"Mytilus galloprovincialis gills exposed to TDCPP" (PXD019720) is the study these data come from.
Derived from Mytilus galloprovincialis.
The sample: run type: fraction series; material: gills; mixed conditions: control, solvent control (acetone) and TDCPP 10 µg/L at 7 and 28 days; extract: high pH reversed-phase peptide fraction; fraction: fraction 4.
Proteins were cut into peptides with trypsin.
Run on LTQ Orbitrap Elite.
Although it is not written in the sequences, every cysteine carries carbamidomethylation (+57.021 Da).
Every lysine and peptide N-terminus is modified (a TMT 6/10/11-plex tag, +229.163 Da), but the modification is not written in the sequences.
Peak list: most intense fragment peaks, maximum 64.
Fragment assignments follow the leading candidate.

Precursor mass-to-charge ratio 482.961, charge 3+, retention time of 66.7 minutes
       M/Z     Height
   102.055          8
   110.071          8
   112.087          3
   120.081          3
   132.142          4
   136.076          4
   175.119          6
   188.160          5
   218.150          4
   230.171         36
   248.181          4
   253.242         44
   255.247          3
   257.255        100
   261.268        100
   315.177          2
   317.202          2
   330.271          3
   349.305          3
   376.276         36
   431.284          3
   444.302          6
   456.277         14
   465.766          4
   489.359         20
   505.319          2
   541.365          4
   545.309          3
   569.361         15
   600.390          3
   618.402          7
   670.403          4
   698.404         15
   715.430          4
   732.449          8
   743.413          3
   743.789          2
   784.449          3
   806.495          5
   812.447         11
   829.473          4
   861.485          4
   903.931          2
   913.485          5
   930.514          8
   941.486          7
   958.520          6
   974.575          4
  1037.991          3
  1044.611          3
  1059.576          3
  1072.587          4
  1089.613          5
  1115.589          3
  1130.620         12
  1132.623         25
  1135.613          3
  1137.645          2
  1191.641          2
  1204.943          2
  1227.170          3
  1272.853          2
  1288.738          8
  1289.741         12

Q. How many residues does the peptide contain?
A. Residues: 8.

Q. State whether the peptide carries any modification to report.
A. No modification to report.

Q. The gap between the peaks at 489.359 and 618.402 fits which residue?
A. The separation is 129.043, consistent with glutamate (E) at residue mass 129.043.

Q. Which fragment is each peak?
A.
376.276 y1 +K
489.359 y2 +L
618.402 y3 +E
732.449 y4 +N
861.485 y5 +E
974.575 y6 +L
317.202 b1 +S
715.430 b4 +RLE
829.473 b5 +N
958.520 b6 +E
600.390 y3-H2O
456.277 b2-NH3
569.361 b3-NH3
698.404 b4-NH3
812.447 b5-NH3
941.486 b6-NH3
102.055 imm(E)
112.087 imm(R-NH3)
230.171 tag ion

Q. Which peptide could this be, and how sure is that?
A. SRLENELK - confident

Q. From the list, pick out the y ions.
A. y1, y2, y3, y4, y5 and y6.

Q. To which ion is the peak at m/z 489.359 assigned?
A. The m/z 489.359 peak is y2, meaning the last 2 residues (LK), charge 1+.